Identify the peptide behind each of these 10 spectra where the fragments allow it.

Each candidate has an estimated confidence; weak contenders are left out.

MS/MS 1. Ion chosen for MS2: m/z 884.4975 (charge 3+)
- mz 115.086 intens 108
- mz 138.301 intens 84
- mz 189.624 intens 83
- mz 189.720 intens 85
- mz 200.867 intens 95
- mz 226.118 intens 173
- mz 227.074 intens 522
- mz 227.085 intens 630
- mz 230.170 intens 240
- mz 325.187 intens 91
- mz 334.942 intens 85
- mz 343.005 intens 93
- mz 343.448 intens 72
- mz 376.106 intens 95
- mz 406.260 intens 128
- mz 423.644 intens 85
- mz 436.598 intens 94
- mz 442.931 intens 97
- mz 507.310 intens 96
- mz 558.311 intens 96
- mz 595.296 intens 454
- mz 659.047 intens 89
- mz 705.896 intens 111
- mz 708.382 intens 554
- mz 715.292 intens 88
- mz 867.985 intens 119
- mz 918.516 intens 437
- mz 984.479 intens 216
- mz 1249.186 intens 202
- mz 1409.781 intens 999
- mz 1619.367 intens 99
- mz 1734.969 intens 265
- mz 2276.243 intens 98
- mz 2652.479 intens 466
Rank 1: [TMTpro]-TTGGSPLPQVPLK[TMTpro]GDYAWR - 0.90
Mass error: -0.8 ppm
Residues the ladder does not order: G3-S5, P6-L7, P8-V10, P11-D15, Y16-R19
Peak labels:
| m/z | ion |
|---|---|
| 325.19 | int PQV |
| 406.26 | b1 |
| 507.31 | b2 |
| 595.30 | y4 |
| 708.38 | b5 |
| 918.52 | b7 |
| 1409.78 | y9 |

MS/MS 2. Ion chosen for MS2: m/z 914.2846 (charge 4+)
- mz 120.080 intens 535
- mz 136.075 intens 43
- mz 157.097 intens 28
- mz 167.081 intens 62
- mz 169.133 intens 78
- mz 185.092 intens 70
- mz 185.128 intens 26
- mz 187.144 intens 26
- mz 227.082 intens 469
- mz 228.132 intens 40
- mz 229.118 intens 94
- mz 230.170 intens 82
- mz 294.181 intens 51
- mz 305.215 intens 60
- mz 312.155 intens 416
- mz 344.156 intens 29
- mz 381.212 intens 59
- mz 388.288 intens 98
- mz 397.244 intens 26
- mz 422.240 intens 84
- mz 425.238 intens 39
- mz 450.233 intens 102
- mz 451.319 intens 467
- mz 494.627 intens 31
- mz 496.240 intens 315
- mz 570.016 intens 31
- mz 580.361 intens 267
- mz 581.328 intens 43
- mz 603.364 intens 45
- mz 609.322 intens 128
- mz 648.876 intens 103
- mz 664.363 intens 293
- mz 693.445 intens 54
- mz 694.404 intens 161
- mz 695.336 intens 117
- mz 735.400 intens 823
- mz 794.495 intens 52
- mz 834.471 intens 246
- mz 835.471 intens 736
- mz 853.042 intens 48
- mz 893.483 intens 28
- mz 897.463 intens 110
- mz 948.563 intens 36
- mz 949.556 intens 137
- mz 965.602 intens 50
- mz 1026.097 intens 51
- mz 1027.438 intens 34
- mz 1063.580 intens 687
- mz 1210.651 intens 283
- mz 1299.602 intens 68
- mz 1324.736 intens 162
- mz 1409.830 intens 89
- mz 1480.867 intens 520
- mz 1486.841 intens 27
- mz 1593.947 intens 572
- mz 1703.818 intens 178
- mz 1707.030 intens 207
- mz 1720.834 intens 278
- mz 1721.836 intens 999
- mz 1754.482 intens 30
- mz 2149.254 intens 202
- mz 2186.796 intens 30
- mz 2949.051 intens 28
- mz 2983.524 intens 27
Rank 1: [TMTpro]-K[TMTpro]AMLEDIAILTGGQVIAEEVGLTLEK[TMTpro] - 0.90
Mass error: -1.5 ppm
Residues the ladder does not order: K1-D6, T11-V15, I16-L22
Peak labels:
| m/z | ion |
|---|---|
| 305.22 | intact tag |
| 344.16 | int TGGQ |
| 451.32 | y1 |
| 580.36 | y2 |
| 648.88 | b6++ |
| 693.45 | y3 |
| 794.50 | y4 |
| 1409.83 | b7 |
| 1480.87 | b8 |
| 1593.95 | b9 |
| 1707.03 | b10 |
| 2149.25 | b15 |

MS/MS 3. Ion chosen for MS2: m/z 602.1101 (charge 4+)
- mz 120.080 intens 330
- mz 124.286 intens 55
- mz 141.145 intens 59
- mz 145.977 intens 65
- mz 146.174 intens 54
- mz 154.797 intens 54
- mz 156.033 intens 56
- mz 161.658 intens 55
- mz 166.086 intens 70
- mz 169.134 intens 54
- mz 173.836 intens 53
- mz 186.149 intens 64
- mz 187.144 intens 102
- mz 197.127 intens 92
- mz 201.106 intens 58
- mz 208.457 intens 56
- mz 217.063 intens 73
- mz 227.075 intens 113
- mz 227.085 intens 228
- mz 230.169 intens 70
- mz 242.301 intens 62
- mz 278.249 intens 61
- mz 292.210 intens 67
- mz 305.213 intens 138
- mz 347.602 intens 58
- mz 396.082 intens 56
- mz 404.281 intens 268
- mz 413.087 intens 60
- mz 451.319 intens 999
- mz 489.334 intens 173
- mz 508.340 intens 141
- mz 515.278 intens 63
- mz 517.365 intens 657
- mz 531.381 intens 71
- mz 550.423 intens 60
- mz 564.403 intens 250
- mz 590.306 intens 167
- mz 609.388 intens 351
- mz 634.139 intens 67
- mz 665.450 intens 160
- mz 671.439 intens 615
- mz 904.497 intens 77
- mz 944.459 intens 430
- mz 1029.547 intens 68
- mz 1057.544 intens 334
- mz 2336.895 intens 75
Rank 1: [TMTpro]-VLPGPVSLSSDVADVTIK[TMTpro] - 0.90
Mass error: +1.6 ppm
Residues the ladder does not order: P3-G4, P5-V15
Peak labels:
| m/z | ion |
|---|---|
| 169.13 | int PV-CO |
| 197.13 | int PV |
| 305.21 | intact tag |
| 404.28 | b1 |
| 451.32 | y1 |
| 517.37 | b2 |
| 564.40 | y2 |
| 665.45 | y3 |
| 671.44 | b4 |

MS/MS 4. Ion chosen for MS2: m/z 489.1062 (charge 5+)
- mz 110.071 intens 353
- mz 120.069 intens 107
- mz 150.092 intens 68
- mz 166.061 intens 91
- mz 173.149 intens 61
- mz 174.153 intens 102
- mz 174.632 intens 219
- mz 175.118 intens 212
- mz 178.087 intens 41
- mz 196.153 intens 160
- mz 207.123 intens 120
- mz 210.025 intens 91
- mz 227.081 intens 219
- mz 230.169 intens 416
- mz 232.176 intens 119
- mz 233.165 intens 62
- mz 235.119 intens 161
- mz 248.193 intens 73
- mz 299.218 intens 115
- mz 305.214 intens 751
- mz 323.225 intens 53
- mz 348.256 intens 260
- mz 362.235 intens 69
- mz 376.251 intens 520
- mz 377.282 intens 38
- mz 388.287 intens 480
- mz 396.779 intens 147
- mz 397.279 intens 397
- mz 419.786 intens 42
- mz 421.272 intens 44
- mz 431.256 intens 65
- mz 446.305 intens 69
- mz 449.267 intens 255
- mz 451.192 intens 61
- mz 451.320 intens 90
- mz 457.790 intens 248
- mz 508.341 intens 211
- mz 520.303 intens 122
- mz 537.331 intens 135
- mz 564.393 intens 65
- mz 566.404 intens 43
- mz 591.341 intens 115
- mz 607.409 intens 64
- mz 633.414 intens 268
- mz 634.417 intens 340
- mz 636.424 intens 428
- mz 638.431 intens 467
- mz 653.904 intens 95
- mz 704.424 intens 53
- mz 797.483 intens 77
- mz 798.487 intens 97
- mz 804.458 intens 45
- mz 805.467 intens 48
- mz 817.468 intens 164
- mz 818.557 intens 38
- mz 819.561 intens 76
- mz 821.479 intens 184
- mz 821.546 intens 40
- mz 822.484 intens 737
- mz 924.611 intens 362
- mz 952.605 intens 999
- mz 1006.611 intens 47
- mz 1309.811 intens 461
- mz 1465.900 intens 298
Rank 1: [TMTpro]-GSAK[TMTpro]PHTDK[TMTpro]VGK[TMTpro] - 0.95
Mass error: +1.6 ppm
Residues the ladder does not order: P5-K9
Peak labels:
| m/z | ion |
|---|---|
| 110.07 | Imm-H |
| 305.21 | intact tag |
| 362.24 | b1 |
| 421.27 | a2 |
| 431.26 | b2-H2O |
| 449.27 | b2 |
| 451.32 | y1 |
| 508.34 | y2 |
| 520.30 | b3 |
| 607.41 | y3 |
| 924.61 | a4 |
| 952.61 | b4 |

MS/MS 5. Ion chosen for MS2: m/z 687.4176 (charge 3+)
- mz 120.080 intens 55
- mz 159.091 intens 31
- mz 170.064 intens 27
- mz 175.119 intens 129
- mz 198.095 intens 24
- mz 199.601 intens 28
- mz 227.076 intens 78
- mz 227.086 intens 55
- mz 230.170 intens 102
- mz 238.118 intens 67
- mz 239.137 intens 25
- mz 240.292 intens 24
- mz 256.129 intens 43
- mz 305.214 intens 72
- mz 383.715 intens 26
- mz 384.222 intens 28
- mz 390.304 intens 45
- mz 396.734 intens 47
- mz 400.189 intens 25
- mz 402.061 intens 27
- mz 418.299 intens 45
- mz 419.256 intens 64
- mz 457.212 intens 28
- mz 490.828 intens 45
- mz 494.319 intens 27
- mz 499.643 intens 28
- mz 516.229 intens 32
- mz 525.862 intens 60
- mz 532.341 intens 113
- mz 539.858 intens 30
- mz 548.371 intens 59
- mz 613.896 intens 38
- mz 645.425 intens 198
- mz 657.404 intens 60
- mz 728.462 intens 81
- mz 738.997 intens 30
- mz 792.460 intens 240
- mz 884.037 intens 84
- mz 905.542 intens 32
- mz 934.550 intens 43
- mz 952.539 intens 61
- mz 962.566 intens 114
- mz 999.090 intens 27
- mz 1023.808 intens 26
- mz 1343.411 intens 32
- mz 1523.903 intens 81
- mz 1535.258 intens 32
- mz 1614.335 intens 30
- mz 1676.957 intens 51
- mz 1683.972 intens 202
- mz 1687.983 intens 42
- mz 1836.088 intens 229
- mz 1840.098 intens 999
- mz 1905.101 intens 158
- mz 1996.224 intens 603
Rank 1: [TMTpro]-LVAGM[Oxidation]LM[Oxidation]RLPLLLAGR - 0.80
Peak labels:
| m/z | ion |
|---|---|
| 175.12 | y1 |
| 305.21 | intact tag |
| 390.30 | a1 |
| 418.30 | b1 |
| 645.43 | b4 |
| 728.46 | b5-CH4SO |
| 792.46 | b5 |
| 905.54 | b6 |

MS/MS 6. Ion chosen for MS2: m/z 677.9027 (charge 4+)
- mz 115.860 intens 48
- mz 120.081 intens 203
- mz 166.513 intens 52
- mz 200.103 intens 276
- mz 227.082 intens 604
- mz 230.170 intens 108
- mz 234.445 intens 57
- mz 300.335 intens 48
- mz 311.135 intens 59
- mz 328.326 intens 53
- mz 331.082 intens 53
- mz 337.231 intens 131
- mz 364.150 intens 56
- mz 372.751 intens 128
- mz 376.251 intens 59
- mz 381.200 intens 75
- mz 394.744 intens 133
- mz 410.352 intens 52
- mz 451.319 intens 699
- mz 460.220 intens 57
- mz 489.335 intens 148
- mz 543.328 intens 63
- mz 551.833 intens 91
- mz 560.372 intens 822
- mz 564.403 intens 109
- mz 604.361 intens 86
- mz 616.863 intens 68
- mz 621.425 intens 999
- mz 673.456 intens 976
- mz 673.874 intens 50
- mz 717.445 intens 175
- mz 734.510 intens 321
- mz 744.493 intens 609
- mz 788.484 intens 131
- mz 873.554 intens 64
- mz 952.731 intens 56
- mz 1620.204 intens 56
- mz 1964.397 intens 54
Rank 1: [TMTpro]-ALALAQQTFDIEAQAVLGLK[TMTpro] - 0.90
Mass error: +1.8 ppm
Residues the ladder does not order: Q6-V16
Peak labels:
| m/z | ion |
|---|---|
| 120.08 | Imm-F |
| 200.10 | int AQ |
| 364.15 | int TFD |
| 376.25 | b1 |
| 451.32 | y1 |
| 489.34 | b2 |
| 560.37 | b3 |
| 564.40 | y2 |
| 621.43 | y3 |
| 673.46 | b4 |
| 734.51 | y4 |
| 744.49 | b5 |

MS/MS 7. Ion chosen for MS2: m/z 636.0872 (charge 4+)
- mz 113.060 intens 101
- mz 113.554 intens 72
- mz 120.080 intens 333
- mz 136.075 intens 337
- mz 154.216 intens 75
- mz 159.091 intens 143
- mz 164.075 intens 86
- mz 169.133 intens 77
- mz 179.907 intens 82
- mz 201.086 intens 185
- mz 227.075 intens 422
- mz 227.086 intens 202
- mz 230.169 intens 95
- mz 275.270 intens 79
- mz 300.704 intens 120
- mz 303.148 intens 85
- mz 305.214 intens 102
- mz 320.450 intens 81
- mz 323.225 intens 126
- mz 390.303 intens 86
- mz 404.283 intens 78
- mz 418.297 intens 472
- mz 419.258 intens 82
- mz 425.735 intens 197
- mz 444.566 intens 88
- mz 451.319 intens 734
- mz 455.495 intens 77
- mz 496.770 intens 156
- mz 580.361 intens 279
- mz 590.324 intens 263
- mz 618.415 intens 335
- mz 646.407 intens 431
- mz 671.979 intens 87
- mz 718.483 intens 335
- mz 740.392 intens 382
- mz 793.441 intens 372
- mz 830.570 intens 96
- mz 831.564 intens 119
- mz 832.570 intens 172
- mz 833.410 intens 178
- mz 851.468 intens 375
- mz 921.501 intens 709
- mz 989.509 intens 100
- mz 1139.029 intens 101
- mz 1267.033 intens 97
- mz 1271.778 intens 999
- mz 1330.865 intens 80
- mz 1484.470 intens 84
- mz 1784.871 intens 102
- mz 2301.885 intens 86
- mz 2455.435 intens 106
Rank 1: [TMTpro]-IIDM[Oxidation]GAAEFYSAVLC[Carbamidomethyl]EK[TMTpro] - 0.90
Mass error: +1.8 ppm
Residues the ladder does not order: I2-D3, G5-A6, A7-L14
Peak labels:
| m/z | ion |
|---|---|
| 120.08 | Imm-F |
| 136.08 | Imm-Y |
| 201.09 | int AE |
| 305.21 | intact tag |
| 390.30 | a1 |
| 418.30 | b1 |
| 451.32 | y1 |
| 580.36 | y2 |
| 618.42 | a3 |
| 646.41 | b3 |
| 740.39 | y3 |
| 793.44 | b4 |
| 921.50 | b6 |

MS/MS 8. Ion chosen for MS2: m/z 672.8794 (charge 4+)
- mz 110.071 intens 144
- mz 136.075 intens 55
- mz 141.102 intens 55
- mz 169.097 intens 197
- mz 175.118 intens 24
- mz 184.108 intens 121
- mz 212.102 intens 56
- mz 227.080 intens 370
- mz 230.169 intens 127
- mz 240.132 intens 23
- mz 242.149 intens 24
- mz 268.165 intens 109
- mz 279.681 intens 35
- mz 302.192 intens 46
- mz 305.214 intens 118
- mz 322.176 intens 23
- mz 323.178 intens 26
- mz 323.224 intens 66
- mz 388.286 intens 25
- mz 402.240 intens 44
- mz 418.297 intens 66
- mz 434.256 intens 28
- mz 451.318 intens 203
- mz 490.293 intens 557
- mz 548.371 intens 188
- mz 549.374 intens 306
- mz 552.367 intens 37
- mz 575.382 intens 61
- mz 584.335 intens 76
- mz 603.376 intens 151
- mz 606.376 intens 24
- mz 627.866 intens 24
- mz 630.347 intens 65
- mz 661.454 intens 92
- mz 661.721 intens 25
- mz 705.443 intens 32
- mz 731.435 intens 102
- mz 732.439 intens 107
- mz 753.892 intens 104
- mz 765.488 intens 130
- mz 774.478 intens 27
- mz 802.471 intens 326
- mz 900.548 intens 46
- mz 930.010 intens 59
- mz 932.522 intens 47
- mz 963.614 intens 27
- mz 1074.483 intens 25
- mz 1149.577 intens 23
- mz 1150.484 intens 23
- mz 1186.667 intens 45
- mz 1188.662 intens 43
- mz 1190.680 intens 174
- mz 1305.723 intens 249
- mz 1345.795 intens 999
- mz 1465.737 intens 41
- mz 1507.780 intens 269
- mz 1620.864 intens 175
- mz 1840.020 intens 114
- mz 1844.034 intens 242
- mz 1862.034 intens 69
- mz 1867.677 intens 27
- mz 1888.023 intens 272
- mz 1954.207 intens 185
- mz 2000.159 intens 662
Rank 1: [TMTpro]-ANIQAPAVISDHLSSDGTRK[TMTpro] - 0.90
Mass error: +1.2 ppm
Residues the ladder does not order: A1-N2, P6-I9, S10-H12, L13-D16, G17-R19
Peak labels:
| m/z | ion |
|---|---|
| 110.07 | Imm-H |
| 240.13 | int APA |
| 268.17 | int PAV |
| 305.21 | intact tag |
| 451.32 | y1 |
| 490.29 | b2 |
| 575.38 | a3 |
| 584.34 | y8++ |
| 603.38 | b3 |
| 731.44 | b4 |
| 753.89 | y11++ |
| 765.49 | y4 |
| 774.48 | a5 |
| 802.47 | b5 |

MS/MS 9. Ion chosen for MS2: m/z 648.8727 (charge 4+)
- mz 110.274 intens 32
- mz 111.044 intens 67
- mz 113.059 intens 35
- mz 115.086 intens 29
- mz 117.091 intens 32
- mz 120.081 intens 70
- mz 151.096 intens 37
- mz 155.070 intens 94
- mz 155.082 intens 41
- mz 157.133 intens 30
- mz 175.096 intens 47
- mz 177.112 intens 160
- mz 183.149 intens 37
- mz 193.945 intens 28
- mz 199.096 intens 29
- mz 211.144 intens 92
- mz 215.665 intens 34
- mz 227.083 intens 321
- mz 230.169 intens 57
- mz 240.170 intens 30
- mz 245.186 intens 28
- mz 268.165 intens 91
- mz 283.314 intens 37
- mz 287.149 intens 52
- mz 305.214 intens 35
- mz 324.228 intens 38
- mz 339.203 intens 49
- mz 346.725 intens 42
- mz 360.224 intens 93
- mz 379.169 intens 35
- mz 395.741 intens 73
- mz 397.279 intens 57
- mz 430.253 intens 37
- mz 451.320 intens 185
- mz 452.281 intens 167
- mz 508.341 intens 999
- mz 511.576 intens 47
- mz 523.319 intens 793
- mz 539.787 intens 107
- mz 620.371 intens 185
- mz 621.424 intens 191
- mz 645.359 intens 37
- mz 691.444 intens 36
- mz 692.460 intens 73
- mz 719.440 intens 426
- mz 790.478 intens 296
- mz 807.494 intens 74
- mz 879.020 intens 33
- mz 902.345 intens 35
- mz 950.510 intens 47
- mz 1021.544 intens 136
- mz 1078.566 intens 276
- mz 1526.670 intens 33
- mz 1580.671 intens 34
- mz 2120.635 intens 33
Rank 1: [TMTpro]-FAPIAC[Carbamidomethyl]AGPLLGAELDALGK[TMTpro] - 0.90
Mass error: -1.0 ppm
Residues the ladder does not order: I4-L15
Peak labels:
| m/z | ion |
|---|---|
| 120.08 | Imm-F |
| 155.08 | int GP |
| 183.15 | int PI-CO |
| 211.14 | int PI |
| 268.17 | int GPL |
| 305.21 | intact tag |
| 324.23 | int PLL |
| 339.20 | int AGPL |
| 451.32 | y1 |
| 452.28 | b1 |
| 508.34 | y2 |
| 523.32 | b2 |
| 620.37 | b3 |
| 621.42 | y3 |
| 692.46 | y4 |
| 807.49 | y5 |

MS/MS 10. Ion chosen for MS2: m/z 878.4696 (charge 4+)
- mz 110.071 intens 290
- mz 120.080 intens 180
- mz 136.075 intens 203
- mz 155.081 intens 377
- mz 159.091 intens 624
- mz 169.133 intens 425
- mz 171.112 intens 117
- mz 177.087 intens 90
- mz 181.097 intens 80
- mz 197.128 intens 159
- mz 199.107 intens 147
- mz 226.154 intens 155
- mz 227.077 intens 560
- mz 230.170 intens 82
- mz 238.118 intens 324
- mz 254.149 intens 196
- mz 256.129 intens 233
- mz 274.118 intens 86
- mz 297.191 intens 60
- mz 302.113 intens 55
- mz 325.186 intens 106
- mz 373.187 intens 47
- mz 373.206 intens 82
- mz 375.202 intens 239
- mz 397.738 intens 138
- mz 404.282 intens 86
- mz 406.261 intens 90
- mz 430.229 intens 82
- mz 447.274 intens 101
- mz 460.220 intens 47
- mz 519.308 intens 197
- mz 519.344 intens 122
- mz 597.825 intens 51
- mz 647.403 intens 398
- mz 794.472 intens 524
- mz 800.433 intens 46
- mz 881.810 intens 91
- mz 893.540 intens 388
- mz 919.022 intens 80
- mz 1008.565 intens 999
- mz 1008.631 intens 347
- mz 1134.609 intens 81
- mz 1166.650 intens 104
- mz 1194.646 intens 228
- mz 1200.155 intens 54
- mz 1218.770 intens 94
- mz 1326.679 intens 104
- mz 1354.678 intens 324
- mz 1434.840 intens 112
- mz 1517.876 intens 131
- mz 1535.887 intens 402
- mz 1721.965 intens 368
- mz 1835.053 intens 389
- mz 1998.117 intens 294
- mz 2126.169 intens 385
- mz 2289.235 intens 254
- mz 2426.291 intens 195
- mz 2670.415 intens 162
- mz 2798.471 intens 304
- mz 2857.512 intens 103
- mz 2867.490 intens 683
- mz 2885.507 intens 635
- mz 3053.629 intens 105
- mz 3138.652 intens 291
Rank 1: [TMTpro]-VDGK[TMTpro]PLSETWLYQYHPFQSPVGPVAS - 0.99
Mass error: +0.4 ppm
Residues the ladder does not order: G3-K4, P5-L6, S7-E8, P16-F17, P20-V21, P23-V24, A25-S26
Peak labels:
| m/z | ion |
|---|---|
| 110.07 | Imm-H |
| 120.08 | Imm-F |
| 136.08 | Imm-Y |
| 155.08 | int GP |
| 159.09 | Imm-W |
| 169.13 | int PV-CO |
| 171.11 | int VA |
| 177.09 | y2 |
| 197.13 | int PV |
| 254.15 | int PVG |
| 325.19 | int GPVA |
| 373.19 | int PFQ |
| 373.21 | y4 |
| 404.28 | b1 |
| 430.23 | y5 |
| 460.22 | int PFQS |
| 519.31 | b2 |
| 1008.63 | b4 |
| 1218.77 | b6 |
| 1434.84 | b8 |
| 1517.88 | b9-H2O |
| 1535.89 | b9 |
| 1721.97 | b10 |
| 1835.05 | b11 |
| 1998.12 | b12 |
| 2126.17 | b13 |
| 2289.24 | b14 |
| 2426.29 | b15 |
| 2670.42 | b17 |
| 2798.47 | b18 |
| 2857.51 | a19 |
| 2867.49 | b19-H2O |
| 2885.51 | b19 |
| 3138.65 | b22 |

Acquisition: The digest was prepared with trypsin. The spectra were recorded on Orbitrap Exploris 480. Peaks come from MaxQuant's processed lists, in which most multiply charged fragments are given as 1+.